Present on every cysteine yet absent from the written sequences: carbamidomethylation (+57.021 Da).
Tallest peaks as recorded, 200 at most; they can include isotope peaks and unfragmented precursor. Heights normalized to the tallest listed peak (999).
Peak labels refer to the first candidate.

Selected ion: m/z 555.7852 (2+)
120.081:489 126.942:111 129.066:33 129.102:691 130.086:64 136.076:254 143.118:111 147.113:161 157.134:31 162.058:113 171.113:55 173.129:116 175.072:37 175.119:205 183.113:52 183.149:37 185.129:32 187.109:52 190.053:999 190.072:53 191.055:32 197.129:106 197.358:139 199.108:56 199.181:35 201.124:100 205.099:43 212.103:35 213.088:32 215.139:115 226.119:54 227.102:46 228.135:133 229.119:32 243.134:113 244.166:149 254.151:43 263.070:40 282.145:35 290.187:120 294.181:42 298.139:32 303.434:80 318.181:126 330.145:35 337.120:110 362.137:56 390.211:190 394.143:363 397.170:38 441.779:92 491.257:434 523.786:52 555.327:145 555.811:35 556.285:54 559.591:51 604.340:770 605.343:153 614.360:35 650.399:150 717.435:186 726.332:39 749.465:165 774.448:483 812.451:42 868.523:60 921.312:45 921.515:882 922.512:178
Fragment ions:
y_1+ +R 175.119
y_4+ +GGT 390.211
y_5+ +T 491.257
y_6+ +I 604.340
y_8+ +GI 774.448
y_9+ +F 921.515
b_1+ +(ac)-M(ox) 190.053
b_2+ +F 337.120
b_3+ +G 394.143
b_3-CH4SO+ 330.145
a_1+ 162.058
precursor-CH4SO++ 523.786
int GI-CO 143.118
int GI 171.113
int IT-H2O 197.129
int FG 205.099
int IT 215.139
int FGI 318.181
Imm-F 120.081
b_1+ 13C 191.055
y_6+ 13C 605.343
y_9+ 13C 922.512
Peptide: (ac)-M(ox)FGIITGGTR
Probability: 99%
Explained intensity: 59%
Backbone bonds with an ion: 7 of 9
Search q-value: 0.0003
Protein match: Enoyl-[acyl-carrier-protein] reductase [NADPH] FabL (fabL, A0A2B4REK0)
Protein's organism: Stylophora pistillata
Observed mass: 1109.556 Da
Order taken from the database: G7-T9

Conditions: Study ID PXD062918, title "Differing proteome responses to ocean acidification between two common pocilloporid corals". The sample analysed here came from Stylophora pistillata. The sample: material: whole body tissue; treatment: seawater pCO2 ~940 ppm; time: 62 days; medium: seawater at 28 C; method: Q Exactive HF, label-free. The sample was digested using trypsin. These are HCD spectra.